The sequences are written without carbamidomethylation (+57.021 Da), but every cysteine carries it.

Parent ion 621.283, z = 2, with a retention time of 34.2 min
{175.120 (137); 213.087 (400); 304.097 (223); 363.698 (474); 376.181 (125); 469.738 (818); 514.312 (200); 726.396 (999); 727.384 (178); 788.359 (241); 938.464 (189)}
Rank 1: MGDPDPDKNPR
Match probability: 90%
Modifications: none
Chemical formula: C50H80N16O19S
Matched intensity: 86%
Cleavages seen: 4 of 10
Source protein: Probable transcriptional regulatory protein SPO1072 (SPO1072, Q5LUI2)
Residues: 38-48
Taxon: Ruegeria pomeroyi
Observed mass: 1240.551 Da
Order taken from the database: M1-D3, P4-D5, P6-D7, K8-P10
Fragment assignments: y1 at 175.120; y4 at 514.312; y6 at 726.396; y6 2+ at 363.698; y8 at 938.464; y8 2+ at 469.738; b3 at 304.097; internal DP at 213.087

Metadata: Species in the dataset: Alteromonas macleodii and Ruegeria pomeroyi DSS-3. Recorded for this sample: strain: DSS-3; material: cells; medium: acetate. Digestion was done with trypsin. Source instrument: Orbitrap Fusion.